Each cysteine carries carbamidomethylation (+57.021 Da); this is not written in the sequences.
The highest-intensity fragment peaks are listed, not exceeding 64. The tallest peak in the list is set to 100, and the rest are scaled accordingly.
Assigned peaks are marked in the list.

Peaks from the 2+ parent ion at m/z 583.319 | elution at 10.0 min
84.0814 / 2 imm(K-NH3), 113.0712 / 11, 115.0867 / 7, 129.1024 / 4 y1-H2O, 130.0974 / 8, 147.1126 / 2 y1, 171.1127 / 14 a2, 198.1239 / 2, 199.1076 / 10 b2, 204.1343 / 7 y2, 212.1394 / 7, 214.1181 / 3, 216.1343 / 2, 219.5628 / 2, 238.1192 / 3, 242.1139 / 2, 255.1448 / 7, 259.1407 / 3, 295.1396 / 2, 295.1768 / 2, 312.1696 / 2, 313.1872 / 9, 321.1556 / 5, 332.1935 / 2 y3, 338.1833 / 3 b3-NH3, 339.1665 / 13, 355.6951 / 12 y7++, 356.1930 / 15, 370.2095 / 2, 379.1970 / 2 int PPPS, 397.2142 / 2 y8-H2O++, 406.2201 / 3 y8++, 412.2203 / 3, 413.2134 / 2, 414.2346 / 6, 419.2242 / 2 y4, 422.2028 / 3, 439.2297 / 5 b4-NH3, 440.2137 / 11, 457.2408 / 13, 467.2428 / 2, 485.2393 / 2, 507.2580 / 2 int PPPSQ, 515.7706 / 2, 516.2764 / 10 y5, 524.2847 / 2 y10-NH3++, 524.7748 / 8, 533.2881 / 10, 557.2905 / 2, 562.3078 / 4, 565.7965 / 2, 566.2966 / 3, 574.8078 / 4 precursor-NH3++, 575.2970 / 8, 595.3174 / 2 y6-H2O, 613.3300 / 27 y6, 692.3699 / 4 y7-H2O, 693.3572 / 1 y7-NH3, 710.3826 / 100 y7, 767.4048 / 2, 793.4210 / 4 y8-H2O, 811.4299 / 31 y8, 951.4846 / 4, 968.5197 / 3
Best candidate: TPRTPPPSQGK 99%
Modified residues: none; Molecular formula: C50H84N16O16; Matched intensity: 57%; Bond coverage: 9 of 10; Species: Homo sapiens; Observed mass: 1164.623 Da; Specificity: one end was not made by the enzyme; Stretches of unproven order: T1-P2

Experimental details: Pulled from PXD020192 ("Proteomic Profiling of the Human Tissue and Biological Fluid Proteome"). The sample analysed here came from Homo sapiens. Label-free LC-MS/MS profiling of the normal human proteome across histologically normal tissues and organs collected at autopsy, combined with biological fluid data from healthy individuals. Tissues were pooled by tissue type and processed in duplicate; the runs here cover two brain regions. The sample: material: frontal cortex; clinical group: normal. The peptides come from proteins digested with trypsin. Fragmentation was carried out by HCD, with Q Exactive HF as the instrument.